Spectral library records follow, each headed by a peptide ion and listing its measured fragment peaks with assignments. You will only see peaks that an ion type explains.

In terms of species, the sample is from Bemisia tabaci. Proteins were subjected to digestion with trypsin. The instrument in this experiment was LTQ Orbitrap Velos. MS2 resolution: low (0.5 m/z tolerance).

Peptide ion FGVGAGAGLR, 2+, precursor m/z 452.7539
175.1: 5 "y1", 205.1: 14 "b2", 286.0: 13 "b3-H2O", 304.4: 14 "b3", 351.1: 23 "y8++", 416.4: 8 "y4", 432.4: 25 "b5", 433.5: 4 "b5 isotope",
444.0: 34 "precursor-H2O++", 471.4: 3 "b6-H2O", 473.4: 56 "y5", 474.3: 7 "y5 isotope", 489.3: 4 "b6", 544.3: 21 "y6", 545.3: 3 "y6 isotope", 560.3: 4 "b7",
601.3: 100 "y7", 602.3: 12 "y7 isotope", 700.4: 17 "y8", 701.4: 3 "y8 isotope", 730.3: 3 "b9", 757.4: 9 "y9", 758.4: 2 "y9 isotope"
Confidence in the match: firm